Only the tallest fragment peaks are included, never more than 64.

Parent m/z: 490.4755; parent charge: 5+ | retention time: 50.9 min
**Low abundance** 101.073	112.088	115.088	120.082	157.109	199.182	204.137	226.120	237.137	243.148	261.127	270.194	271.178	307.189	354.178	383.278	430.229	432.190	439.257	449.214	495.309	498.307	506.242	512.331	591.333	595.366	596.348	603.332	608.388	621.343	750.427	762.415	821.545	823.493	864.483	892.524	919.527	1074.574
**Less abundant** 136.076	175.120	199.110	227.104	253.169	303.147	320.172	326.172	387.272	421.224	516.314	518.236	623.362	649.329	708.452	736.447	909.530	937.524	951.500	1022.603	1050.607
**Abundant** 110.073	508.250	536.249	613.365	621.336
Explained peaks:
175.12,y1
387.27,y3
516.31,y4
613.37,y5
307.19,y5(2+)
750.43,y6
864.48,y7
951.50,y8
320.17,b2
449.21,b3
536.25,b4
649.33,b5
762.42,b6
157.11,y1-H2O
270.19,y2-H2O
271.18,y2-NH3
498.31,y4-H2O
595.37,y5-H2O
596.35,y5-NH3
303.15,b2-NH3
432.19,b3-NH3
518.24,b4-H2O
421.22,a3
508.25,a4
621.34,a5
199.11,PE-CO internal
226.12,PQ internal
227.10,PE internal
326.17,PEV internal
354.18,PQQ internal
383.28,ILR internal
439.26,PEVI internal
110.07,immonium H
112.09,immonium R-NH3
136.08,immonium Y
Best match: YRESIILRPQQISNHPEVIR
Confidence: 99%
Modified residues: none; Chemical formula: C108H178N34O31; Error: +0.6 ppm; Intensity explained: 75%; Bonds covered: 12 of 19; Protein match: Acetyl-CoA hydrolase (Cgl2569, Q8NMK4); Position in protein: 343-362; Protein's organism: Corynebacterium glutamicum; Precursor neutral mass: 2447.341 Da; Order not shown by the fragments: Y1-R2, L7-I12, V18-I19

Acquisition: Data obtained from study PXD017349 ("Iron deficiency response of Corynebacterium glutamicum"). The origin of the sample is Corynebacterium glutamicum ATCC 13032. Cells disrupted by bead beating; soluble proteins digested in solution with trypsin; ultrafiltered through a 10 kDa filter; nanoLC-MS/MS shotgun (DDA) and SWATH-MS on a TripleTOF 6600. Digestion of the proteins employed trypsin. Instrument of acquisition: TripleTOF 6600.